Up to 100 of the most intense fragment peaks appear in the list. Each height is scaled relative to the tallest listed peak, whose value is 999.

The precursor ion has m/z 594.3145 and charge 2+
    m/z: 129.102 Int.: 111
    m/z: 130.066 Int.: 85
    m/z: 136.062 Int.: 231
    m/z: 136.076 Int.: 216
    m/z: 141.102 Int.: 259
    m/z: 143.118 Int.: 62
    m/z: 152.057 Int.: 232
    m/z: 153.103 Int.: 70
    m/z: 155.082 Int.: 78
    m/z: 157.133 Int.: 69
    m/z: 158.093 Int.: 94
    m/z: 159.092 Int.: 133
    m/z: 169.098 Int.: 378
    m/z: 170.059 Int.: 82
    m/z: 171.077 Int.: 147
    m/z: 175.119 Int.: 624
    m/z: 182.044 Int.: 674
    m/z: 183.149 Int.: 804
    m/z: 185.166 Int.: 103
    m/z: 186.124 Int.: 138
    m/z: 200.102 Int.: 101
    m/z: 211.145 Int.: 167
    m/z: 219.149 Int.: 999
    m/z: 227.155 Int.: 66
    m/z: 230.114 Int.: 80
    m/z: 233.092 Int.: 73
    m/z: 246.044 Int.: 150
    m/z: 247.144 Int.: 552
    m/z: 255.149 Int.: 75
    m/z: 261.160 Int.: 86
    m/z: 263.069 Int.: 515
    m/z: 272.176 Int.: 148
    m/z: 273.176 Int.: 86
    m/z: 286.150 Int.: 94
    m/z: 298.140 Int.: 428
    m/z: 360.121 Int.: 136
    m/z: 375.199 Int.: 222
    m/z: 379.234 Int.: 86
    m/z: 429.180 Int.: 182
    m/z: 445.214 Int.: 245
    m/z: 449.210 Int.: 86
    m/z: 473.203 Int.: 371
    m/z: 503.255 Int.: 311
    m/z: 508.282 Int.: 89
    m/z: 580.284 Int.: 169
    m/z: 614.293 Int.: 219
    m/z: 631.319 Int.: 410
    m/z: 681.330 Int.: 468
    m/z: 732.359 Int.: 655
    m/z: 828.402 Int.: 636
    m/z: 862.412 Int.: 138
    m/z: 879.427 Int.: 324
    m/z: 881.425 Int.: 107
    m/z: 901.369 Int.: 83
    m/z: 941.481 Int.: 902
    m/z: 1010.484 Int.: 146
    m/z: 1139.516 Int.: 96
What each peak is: 175.119 y1 +R | 580.284 y4 +NYQ | 681.330 y5 +T | 828.402 y6 +F | 941.481 y7 +L | 247.144 b2 +FV | 158.093 y1-NH3 | 286.150 y2-NH3 | 449.210 y3-NH3 | 219.149 a2 | 136.076 imm Y
Candidate peptides: {"FVLFTNYQR": "99%"}
Mods: none; Molecular formula: C57H82N14O14; Calculated mass: 1186.6135 Da; Error: +0.8 ppm; Intensity explained: 34%
Likely interfering peptide: DMPIPAEM(ox)FTQQAER (3+), giving 375.199 y3 | 503.255 y4 | 631.319 y5 | 732.359 y6 | 879.427 y7

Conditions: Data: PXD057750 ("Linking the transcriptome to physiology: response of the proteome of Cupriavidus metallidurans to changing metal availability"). This one is from Cupriavidus metallidurans CH34. Conditions of this sample: medium: Tris-buffered mineral salt medium with sodium gluconate. The proteins had been digested by trypsin. Spectra were acquired by HCD fragmentation; the instrument was Orbitrap Exploris 480.